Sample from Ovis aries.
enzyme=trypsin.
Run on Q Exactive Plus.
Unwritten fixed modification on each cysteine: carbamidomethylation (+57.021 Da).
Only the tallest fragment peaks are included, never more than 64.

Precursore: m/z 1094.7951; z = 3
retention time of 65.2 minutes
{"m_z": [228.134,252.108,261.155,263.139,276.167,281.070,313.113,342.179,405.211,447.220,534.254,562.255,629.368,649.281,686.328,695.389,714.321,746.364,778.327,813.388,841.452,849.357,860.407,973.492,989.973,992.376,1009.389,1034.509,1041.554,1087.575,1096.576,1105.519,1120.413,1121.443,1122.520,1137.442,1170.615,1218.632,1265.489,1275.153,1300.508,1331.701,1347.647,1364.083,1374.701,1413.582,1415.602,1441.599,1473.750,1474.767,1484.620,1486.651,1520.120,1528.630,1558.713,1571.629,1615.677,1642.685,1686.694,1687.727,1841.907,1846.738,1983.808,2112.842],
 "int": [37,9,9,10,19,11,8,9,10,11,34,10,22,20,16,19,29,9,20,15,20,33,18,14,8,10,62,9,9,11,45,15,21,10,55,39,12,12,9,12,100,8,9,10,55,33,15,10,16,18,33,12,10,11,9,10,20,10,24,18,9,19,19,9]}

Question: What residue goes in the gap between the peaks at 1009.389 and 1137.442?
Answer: That is a gap of 128.053, so it matches glutamine (Q) (residue mass 128.059).

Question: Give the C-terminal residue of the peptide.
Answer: R, arginine.

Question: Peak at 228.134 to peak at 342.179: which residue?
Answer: The spacing comes out at 114.045. That corresponds to asparagine (N), residue mass 114.043.

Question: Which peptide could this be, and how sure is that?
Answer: NLNSENEQLQEHCAMAIYQCAEDEETR (99%)

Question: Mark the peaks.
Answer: y10 at 1300.508 | y8 at 1009.389 | y9 at 1137.442 | b2 at 228.134 | y4 at 534.254 | y11 at 1413.582 | y7 at 849.357 | y12 at 1484.620 | y14 at 1686.694 | y9-NH3 at 1120.413 | y6 at 778.327 | y5 at 649.281 | y13 at 1615.677 | y16 at 1983.808 | y15 at 1846.738 | y2 at 276.167 | y8-NH3 at 992.376 | y3 at 405.211 | b3 at 342.179 | y17 at 2112.842